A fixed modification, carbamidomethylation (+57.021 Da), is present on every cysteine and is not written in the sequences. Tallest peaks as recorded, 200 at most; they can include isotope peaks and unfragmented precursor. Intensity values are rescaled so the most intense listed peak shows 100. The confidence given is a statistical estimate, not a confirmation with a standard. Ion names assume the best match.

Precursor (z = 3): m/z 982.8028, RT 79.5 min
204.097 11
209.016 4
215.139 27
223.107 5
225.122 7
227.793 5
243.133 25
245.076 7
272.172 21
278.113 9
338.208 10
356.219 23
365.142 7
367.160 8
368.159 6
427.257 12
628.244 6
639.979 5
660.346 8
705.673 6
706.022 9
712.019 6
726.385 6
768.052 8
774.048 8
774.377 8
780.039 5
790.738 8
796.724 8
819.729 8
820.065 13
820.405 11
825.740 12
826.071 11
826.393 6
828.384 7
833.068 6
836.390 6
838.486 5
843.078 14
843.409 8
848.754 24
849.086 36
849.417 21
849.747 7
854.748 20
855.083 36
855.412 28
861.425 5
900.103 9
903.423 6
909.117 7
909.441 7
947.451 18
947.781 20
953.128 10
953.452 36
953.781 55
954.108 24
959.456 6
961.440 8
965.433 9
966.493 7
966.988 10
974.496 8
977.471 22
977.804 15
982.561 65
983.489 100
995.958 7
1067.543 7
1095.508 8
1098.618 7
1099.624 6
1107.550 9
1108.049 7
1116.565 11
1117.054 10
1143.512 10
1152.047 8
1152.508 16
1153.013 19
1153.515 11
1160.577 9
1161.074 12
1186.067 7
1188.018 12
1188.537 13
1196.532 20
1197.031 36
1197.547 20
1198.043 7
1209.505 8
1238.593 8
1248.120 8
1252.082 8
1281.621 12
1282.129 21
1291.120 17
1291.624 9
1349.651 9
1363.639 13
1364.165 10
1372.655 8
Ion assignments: 204.10 -> y(2) +NA; 367.16 -> y(3) +Y; 1209.51 -> y(13); 1196.53 -> y(23)(2+); 243.13 -> b(2) +EL; 356.22 -> b(3) +L; 427.26 -> b(4) +A; 1098.62 -> b(10); 966.49 -> b(17)(2+); 1116.57 -> b(21)(2+); 1188.02 -> y(23)-NH3(2+); 1252.08 -> y(24)-NH3(2+); 225.12 -> b(2)-H2O; 338.21 -> b(3)-H2O; 660.35 -> b(12)-NH3(2+); 1107.55 -> b(21)-H2O(2+); 1238.59 -> b(24)-NH3(2+); 1281.62 -> b(25)-H2O(2+); 1363.64 -> b(26)-NH3(2+); 215.14 -> a(2); 966.99 -> b(17)(2+) isotope; 1099.62 -> b(10) isotope; 1108.05 -> b(21)-H2O(2+) isotope; 1197.03 -> y(23)(2+) isotope; 1282.13 -> b(25)-H2O(2+) isotope
Match: ELLAKPGEFIHTNWTGHGGSVSSSSYNA [0.90]
PTMs: none; Formula: C130H192N36O43; Calculated monoisotopic mass: 2945.3944 Da; Matched intensity: 23%; Bonds covered: 10 of 27; Precursor neutral mass: 2945.387 Da; Peptide ends: one end was not made by the enzyme; Order not shown by the fragments: E1-L2, P6-I10, H11-T15, G16-H17, G18-V21, N27-A28

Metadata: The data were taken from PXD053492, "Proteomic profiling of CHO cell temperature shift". Sampled organism(s): Cricetulus griseus. The sample: strain: CHO-K1 (monoclonal antibody producing); material: cells; medium: SFM-II; treatment: 37 °C (no shift). Proteolysis was carried out with trypsin. Tandem mass spectra were obtained on Orbitrap Eclipse by means of HCD fragmentation.